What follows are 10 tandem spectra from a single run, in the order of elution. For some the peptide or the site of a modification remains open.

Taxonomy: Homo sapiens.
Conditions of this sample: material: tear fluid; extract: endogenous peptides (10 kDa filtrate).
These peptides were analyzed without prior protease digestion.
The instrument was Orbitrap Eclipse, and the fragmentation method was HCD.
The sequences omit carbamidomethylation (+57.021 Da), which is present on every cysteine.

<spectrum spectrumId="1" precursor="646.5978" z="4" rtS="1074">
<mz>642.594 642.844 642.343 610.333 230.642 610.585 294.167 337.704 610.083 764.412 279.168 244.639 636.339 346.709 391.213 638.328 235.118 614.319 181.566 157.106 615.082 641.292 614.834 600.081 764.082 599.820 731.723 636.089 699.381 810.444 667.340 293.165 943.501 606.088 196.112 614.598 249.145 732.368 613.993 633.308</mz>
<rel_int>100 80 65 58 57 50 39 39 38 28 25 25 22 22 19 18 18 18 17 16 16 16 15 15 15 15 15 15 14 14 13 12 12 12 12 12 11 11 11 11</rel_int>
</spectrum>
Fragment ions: 699.381 is y17^3; 731.723 is y18^3 +P; 764.082 is y19^3 +P; 294.167 is b2 +RH; 391.213 is b3 +P; 196.112 is b3^2; 244.639 is b4^2 +P; 293.165 is b5^2 +P; 636.339 is y5-NH3; 642.343 is precursor-NH3^4; 642.594 is precursor-NH3^4 iso1; 642.844 is precursor-NH3^4 iso2; 764.412 is y19^3 iso1
Peptide matches:
1. RHPPPPPFQNQQRPPRRGHRQ	60%

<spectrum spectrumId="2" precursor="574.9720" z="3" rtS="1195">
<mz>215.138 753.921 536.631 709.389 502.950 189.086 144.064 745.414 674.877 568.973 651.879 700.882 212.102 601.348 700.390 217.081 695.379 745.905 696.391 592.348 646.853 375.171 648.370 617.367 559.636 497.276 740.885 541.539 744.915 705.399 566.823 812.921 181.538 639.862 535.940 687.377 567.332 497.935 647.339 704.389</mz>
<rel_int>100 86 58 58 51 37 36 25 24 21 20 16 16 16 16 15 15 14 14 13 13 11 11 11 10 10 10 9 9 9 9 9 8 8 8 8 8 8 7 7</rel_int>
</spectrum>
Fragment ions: 215.138 is y2 +PV; 375.171 is y3 +C; 648.370 is y11^2; 705.399 is y12^2 +N; 753.921 is y13^2 +P; 502.950 is y13^3; 536.631 is y14^3 +T; 217.081 is b2 +DT; 674.877 is b12^2; 639.862 is y11-NH3^2; 696.391 is y12-H2O^2; 744.915 is y13-H2O^2; 745.414 is y13-NH3^2; 189.086 is a2; 568.973 is precursor-H2O^3; 212.102 is PN internal
Peptide matches:
1. DTPNPTRRKPGKCPV	90%

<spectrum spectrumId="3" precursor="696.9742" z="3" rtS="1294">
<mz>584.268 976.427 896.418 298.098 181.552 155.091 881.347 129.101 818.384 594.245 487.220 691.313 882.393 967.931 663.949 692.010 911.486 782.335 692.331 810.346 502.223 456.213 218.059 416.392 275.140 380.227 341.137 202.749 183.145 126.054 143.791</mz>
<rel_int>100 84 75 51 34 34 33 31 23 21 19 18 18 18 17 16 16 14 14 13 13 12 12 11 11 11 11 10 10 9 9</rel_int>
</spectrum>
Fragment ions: 594.245 is y4; 881.347 is y7 +ATD; 818.384 is y15^2; 896.418 is y17^2 +GV; 976.427 is y18^2 +C; 298.098 is b2 +HC; 967.931 is y18-NH3^2; 691.313 is precursor-NH3^3; 218.059 is CG internal
Peptide matches:
1. HCGVGGRGSPKDATDRCCV	90%

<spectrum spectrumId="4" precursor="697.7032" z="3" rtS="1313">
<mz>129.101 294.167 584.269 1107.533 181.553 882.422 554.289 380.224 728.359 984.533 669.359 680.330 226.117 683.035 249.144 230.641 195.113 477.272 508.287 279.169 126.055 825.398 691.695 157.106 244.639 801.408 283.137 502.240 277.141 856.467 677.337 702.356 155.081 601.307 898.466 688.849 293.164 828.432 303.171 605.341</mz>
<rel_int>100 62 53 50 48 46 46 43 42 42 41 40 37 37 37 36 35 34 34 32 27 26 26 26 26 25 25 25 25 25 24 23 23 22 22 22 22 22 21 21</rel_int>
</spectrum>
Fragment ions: 728.359 is y7; 825.398 is y8 +P; 882.422 is y9 +G; 1107.533 is y11 +PQ; 508.287 is b5; 605.341 is b6 +P; 303.171 is b6^2; 856.467 is b9 +PPG; 294.167 is b6-H2O^2; 984.533 is b20-H2O^2; 691.695 is precursor-H2O^3; 283.137 is PQG internal
Peptide matches:
1. KPQGPPPPGKPQGPPPQGDKS	90%

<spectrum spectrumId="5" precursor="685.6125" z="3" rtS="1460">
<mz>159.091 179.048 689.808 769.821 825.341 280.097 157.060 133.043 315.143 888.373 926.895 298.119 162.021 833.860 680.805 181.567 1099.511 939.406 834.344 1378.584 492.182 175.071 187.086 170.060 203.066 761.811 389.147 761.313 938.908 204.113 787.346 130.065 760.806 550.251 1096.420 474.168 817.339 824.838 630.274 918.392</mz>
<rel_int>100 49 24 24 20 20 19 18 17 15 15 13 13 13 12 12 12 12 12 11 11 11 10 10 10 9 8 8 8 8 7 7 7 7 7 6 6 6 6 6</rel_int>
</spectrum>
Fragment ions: 179.048 is y1 +C; 280.097 is y2 +T; 492.182 is y4 +PD; 1096.420 is y8; 1378.584 is y11 +PGK; 689.808 is y11^2; 769.821 is y12^2 +C; 833.860 is y13^2 +Q; 926.895 is y14^2 +W; 203.066 is b2 +SD; 389.147 is b3 +W; 888.373 is b14^2; 938.908 is b15^2 +T; 474.168 is y4-H2O; 680.805 is y11-H2O^2; 760.806 is y12-H2O^2; 761.313 is y12-NH3^2; 824.838 is y13-H2O^2; 825.341 is y13-NH3^2; 918.392 is y14-NH3^2; 175.071 is a2; 315.143 is WQ internal; 133.043 is imm C(cam); 159.091 is imm W; 761.811 is y12-NH3^2 iso1; 939.406 is b15^2 iso1
Peptide matches:
1. SDWQCPGKKRCCPDTC	99%

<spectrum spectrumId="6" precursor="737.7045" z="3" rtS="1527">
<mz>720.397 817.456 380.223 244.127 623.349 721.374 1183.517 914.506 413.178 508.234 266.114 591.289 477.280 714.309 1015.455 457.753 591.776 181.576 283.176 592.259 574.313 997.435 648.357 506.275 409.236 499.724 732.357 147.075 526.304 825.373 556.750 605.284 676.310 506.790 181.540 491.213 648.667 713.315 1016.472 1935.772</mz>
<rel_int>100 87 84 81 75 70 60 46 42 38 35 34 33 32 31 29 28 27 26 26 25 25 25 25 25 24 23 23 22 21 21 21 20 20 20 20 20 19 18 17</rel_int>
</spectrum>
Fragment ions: 147.075 is y1 +Q; 244.127 is y2 +P; 526.304 is y5 +PGK; 623.349 is y6 +P; 720.397 is y7 +P; 817.456 is y8 +P; 409.236 is y8^2; 914.506 is y9 +P; 457.753 is y9^2; 506.275 is y10^2 +P; 1015.455 is b10; 508.234 is b10^2; 266.114 is b3-NH3; 491.213 is b5-NH3; 676.310 is b7-NH3; 997.435 is b10-H2O; 499.724 is b10-NH3^2; 1183.517 is b12-NH3; 591.776 is b12-H2O^2; 592.259 is b12-NH3^2; 283.176 is PGK internal; 380.223 is PPGK internal; 477.280 is PPPGK internal
Peptide matches:
1. QGPPQQGGHQQGPPPPPPGKPQ	90%

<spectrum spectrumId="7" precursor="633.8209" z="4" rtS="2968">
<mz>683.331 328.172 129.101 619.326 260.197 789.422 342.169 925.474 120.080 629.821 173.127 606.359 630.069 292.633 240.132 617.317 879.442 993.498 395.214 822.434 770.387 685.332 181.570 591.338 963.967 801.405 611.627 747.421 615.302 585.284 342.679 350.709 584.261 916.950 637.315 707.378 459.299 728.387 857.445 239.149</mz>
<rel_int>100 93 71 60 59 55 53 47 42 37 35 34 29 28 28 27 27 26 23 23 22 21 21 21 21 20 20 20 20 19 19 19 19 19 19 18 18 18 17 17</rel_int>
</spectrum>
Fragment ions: 260.197 is y2 +KL; 459.299 is y4 +AQ; 606.359 is y5 +F; 822.434 is y7 +SE; 879.442 is y8 +G; 993.498 is y9 +N; 925.474 is y17^2; 617.317 is y17^3; 584.261 is b6; 292.633 is b6^2; 683.331 is b7 +V; 342.169 is b7^2; 770.387 is b15^2; 963.967 is b19^2; 916.950 is y17-NH3^2; 619.326 is b7-CH4SO; 120.080 is imm F
Peptide matches:
1. KGM(+15.99)HGGVPGGKQFIENGSEFAQKL	90%

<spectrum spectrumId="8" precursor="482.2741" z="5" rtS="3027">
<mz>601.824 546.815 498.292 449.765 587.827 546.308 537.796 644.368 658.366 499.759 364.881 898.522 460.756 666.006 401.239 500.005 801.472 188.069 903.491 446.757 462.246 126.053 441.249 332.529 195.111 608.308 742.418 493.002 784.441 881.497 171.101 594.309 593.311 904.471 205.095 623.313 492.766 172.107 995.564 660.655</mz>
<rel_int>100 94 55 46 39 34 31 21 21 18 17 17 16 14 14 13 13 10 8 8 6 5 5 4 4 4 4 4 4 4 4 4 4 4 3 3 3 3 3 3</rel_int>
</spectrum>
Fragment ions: 801.472 is y6; 401.239 is y6^2; 898.522 is y7 +P; 449.765 is y7^2; 995.564 is y8 +P; 498.292 is y8^2; 332.529 is y8^3; 546.815 is y9^2 +P; 364.881 is y9^3; 644.368 is b5; 460.756 is b7^2 +YL; 537.796 is b9^2 +PG; 601.824 is b10^2 +Q; 658.366 is b11^2 +L; 784.441 is y6-NH3; 881.497 is y7-NH3; 441.249 is y7-NH3^2; 903.491 is b7-NH3; 593.311 is b10-NH3^2; 195.111 is PP internal
Peptide matches:
1. FSRRPYLPGQLPPPPLYRPR	90%

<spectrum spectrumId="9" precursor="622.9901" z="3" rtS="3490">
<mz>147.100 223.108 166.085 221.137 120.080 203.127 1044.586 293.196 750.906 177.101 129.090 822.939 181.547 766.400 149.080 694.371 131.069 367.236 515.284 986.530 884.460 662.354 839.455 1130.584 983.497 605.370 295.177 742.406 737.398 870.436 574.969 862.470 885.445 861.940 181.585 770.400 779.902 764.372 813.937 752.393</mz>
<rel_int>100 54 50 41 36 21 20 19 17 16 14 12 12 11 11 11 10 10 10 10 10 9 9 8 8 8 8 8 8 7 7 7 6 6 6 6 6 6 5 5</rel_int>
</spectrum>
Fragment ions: 166.085 is y1 +F; 223.108 is y2 +G; 884.460 is y8; 861.940 is y16^2; 870.436 is b9; 983.497 is b10 +L; 1130.584 is b11 +F; 766.400 is b15^2; 822.939 is b16^2 +I; 813.937 is b16-H2O^2; 120.080 is imm F
Peptide matches:
1. GSPSGQKDLLFKDSAIGF	90%

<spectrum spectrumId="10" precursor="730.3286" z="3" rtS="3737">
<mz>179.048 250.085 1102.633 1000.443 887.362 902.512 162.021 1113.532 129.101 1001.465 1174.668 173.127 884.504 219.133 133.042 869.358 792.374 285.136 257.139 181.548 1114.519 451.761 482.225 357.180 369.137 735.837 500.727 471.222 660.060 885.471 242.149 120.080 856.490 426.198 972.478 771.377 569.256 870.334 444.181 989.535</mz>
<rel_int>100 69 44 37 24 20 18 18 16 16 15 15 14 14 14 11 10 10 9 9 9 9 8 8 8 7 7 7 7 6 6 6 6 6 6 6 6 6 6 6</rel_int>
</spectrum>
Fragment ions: 179.048 is y1 +C; 250.085 is y2 +A; 369.137 is b3 +ACH; 482.225 is b4 +L; 569.256 is b5 +S; 285.136 is b5^2; 887.362 is b8 +CSA; 444.181 is b8^2; 1000.443 is b9 +L; 500.727 is b9^2; 1113.532 is b10 +L; 735.837 is b13^2 +QDN; 792.374 is b14^2 +I; 869.358 is b8-H2O; 357.180 is LQD internal; 471.222 is LQDN internal
Peptide matches:
1. ACHLSCSALLQDNIADAVAC	99%